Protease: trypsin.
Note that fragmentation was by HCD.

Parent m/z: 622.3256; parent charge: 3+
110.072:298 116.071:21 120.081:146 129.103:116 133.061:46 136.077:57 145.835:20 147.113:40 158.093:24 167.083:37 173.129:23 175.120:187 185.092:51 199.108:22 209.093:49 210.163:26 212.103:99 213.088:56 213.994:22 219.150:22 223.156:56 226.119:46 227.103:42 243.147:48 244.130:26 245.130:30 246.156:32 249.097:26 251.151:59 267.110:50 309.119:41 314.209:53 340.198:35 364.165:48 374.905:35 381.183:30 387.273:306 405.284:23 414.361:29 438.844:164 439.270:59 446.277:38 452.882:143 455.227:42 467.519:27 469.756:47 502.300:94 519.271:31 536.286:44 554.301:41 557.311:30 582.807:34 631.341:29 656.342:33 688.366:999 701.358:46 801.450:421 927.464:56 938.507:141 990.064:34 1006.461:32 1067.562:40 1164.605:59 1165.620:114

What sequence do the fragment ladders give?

The precursor ion at m/z 622.3256 carries charge 3+, so its neutral mass is 1863.955 Da.

Starting from water plus a proton (19.018), the y series reads from the C-terminus:
y1 175.120: +156.102 = R
y3 387.273: +212.153 = a gap that could be L/I + V
y4 502.300: +115.027 = D
y5 631.341: +129.041 = E
y6 688.366: +57.025 = G
y7 801.450: +113.084 = L/I
y8 938.507: +137.057 = H
y9 1067.562: +129.055 = E
y10 1164.605: +97.043 = P
Step from the final y ion to the whole peptide (MH+): 700.36 = residues not identified by this step

With a proton (1.007) as the starting point, the b ladder from the N-terminus reads:
b2 213.088: +212.081 = a gap that could be D + P
b4 455.227: +242.139 = a gap that could be E + L/I, or K + N
b5 554.301: +99.074 = V
b6 701.358: +147.057 = F
b8 927.464: +226.106 = a gap that could be E + P

Partial sequence: {212.081}{242.139}VFPEHLGED{212.153}R. L is written for L/I.

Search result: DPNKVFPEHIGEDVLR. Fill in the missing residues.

DP weighs 212.080, for the gap of 212.081.
NK weighs 242.138, for the gap of 242.139.
VL weighs 212.152, for the gap of 212.153.
Calculated mass 1863.948 Da; observed 1863.955 Da.

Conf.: firm, 99%
Fragment ions:
- 110.07: imm. H
- 120.08: imm. F
- 158.09: y1-NH3
- 175.12: y1
- 185.09: a2
- 199.11: internal PE-CO
- 209.09: internal PE-H2O
- 212.10: internal PN
- 213.09: b2
- 223.16: internal HI-CO
- 227.10: internal PE
- 243.15: internal NK
- 245.13: internal FP
- 249.10: internal EH-H2O
- 251.15: internal HI
- 267.11: internal EH
- 309.12: b3-H2O
- 340.20: internal PNK
- 364.17: internal PEH
- 387.27: y3
- 439.27: internal PNKV
- 455.23: b4
- 469.76: y8^2+
- 502.30: y4
- 536.29: b5-H2O
- 554.30: b5
- 582.81: y10^2+
- 631.34: y5
- 656.34: y11^2+
- 688.37: y6
- 701.36: b6
- 801.45: y7
- 927.46: b8
- 938.51: y8
- 1067.56: y9
- 1164.61: y10